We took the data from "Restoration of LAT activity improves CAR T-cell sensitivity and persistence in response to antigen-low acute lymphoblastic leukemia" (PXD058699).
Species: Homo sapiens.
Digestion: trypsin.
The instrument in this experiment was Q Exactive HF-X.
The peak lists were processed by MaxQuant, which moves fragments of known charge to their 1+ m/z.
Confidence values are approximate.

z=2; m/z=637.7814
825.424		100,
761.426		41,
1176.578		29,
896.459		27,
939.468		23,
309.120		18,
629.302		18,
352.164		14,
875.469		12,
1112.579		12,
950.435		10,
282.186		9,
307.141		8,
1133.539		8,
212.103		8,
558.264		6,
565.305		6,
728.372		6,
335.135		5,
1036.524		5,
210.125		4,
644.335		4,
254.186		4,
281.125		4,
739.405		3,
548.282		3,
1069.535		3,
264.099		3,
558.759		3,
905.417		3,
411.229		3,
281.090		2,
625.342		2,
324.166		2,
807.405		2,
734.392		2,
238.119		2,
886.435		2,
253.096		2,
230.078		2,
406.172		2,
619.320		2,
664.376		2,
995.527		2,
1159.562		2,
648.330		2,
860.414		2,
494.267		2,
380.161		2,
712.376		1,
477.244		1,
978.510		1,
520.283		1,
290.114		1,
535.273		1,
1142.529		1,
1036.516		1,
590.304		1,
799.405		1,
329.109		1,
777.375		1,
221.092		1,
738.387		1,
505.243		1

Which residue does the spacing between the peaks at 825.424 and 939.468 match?
gap=114.044; residue=asparagine (N); residue mass=114.043

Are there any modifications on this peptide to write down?
Yes. Modification(s): phosphorylation on S2, oxidation on M8 and a heavy SILAC label on R11.

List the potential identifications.
AS[Phospho]PNPVAM[Oxidation]ETR[Label:13C(6)]
Estimated probability: 99%
Alternatives: n/a

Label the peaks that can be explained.
212.10 -> int(PN) | 238.12 -> b3-H3PO4 | 282.19 -> y2 | 352.16 -> b4-H3PO4 | 411.23 -> y3 | 494.27 -> y4-CH4SO | 548.28 -> b6-H3PO4 | 558.26 -> y4 | 565.31 -> y5-CH4SO | 619.32 -> b7-H3PO4 | 629.30 -> y5 | 664.38 -> y6-CH4SO | 728.37 -> y6 | 761.43 -> y7-CH4SO | 807.41 -> y7-H2O | 825.42 -> y7 | 875.47 -> y8-CH4SO | 939.47 -> y8 | 1036.52 -> y9

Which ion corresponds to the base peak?
The m/z 825.424 peak is y7, meaning the last 7 residues (PVAMETR), charge 1+.